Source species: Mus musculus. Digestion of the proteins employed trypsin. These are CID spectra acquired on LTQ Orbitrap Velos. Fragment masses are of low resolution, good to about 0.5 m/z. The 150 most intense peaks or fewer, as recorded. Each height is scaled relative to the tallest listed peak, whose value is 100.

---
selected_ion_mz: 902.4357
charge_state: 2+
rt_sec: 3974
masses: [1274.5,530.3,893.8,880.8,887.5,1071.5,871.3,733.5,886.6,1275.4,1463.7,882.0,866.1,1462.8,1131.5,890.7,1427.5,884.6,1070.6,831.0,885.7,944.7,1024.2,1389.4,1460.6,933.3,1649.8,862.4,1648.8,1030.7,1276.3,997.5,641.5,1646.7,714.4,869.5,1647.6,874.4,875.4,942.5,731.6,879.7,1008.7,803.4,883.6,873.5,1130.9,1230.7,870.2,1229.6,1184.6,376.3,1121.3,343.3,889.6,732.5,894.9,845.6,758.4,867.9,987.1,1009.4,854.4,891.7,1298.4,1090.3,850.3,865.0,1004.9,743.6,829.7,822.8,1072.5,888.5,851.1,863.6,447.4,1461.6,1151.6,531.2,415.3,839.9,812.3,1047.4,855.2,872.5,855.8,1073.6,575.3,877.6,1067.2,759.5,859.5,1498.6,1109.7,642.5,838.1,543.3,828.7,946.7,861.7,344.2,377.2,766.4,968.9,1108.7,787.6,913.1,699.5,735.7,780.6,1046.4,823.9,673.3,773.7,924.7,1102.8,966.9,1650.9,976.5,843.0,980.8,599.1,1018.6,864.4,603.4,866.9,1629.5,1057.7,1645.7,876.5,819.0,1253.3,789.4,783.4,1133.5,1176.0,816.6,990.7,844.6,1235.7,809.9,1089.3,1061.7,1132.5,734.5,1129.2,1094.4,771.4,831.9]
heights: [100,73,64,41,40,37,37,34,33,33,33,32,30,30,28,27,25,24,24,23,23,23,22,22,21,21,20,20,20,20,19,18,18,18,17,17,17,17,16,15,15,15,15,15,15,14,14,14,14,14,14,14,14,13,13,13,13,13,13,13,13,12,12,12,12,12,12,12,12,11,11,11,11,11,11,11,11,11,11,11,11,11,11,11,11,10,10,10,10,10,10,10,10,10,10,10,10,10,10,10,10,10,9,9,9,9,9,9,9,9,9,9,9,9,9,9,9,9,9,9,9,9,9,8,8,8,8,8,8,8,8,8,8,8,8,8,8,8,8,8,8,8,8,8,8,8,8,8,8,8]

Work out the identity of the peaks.
733.5 is y6 | 862.4 is y7 | 933.3 is y8 | 1046.4 is y9 | 1274.5 is y10 | 1389.4 is y11 | 1460.6 is y12 | 415.3 is b2 | 530.3 is b3 | 758.4 is b4 | 871.3 is b5 | 942.5 is b6 | 1071.5 is b7 | 1184.6 is b8 | 1298.4 is b9 | 1427.5 is b10 | 1498.6 is b11 | 1629.5 is b12 | 854.4 is b5-17 | 531.2 is b3 iso1 | 734.5 is y6 iso1 | 863.6 is y7 iso1 | 872.5 is b5 iso1 | 1072.5 is b7 iso1 | 1275.4 is y10 iso1 | 1461.6 is y12 iso1

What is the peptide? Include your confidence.
[TMT6plex]-NADC[Nethylmaleimide]LAELNEAMR
Estimated confidence: 99%